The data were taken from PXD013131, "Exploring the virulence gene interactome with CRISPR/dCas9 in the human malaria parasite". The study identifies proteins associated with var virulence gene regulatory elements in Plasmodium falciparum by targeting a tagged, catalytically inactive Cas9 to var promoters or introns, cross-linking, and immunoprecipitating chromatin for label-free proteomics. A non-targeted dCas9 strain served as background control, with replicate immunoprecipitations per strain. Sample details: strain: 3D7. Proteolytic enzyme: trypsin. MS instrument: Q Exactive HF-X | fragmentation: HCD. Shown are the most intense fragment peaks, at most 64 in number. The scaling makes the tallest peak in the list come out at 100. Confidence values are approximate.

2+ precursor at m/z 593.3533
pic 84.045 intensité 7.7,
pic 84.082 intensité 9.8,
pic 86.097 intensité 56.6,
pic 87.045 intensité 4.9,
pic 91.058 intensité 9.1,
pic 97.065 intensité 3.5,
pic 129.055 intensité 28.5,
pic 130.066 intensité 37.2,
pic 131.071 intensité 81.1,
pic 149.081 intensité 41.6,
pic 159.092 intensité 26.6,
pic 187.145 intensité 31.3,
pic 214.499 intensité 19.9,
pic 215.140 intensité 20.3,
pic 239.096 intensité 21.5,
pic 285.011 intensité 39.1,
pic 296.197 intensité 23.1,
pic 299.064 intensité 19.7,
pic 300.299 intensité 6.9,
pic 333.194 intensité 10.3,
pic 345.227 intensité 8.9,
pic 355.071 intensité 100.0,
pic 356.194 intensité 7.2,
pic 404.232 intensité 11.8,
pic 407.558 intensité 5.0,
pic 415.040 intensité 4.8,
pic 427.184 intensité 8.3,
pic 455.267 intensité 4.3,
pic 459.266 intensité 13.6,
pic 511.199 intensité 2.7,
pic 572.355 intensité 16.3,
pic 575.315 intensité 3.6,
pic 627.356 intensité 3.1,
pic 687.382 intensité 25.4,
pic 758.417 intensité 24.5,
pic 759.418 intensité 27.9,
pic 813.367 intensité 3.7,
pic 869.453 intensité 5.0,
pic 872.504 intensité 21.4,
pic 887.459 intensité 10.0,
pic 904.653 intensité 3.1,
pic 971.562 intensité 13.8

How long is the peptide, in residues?
Number of residues: 10.

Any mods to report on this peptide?
None.

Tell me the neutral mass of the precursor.
1184.692 Da [(m/z − 1.00728) × 2].

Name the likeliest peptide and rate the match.
LTVLNQIAWK
Estimated confidence: very strong, 99%
Other possibilities: none close

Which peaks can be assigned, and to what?
m/z 86.097: imm L/I
m/z 187.145: a2
m/z 759.418: y6
m/z 159.092: imm W
m/z 296.197: b3-H2O
m/z 872.504: y7
m/z 215.140: b2
m/z 404.232: y3
m/z 333.194: y2
m/z 84.082: imm K-NH3
m/z 84.045: imm Q-NH3
m/z 356.194: int LNQ

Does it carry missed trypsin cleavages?
No.

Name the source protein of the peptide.
Ring-infected erythrocyte surface antigen (PF3D7_1149200, Q8IHN1), residues 274 to 283 (shared; other genes: 1).

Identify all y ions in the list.
y2, y3, y6 and y7.

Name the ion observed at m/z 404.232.
m/z 404.232 is due to y3, that is, the last 3 residues (AWK), charge 1+.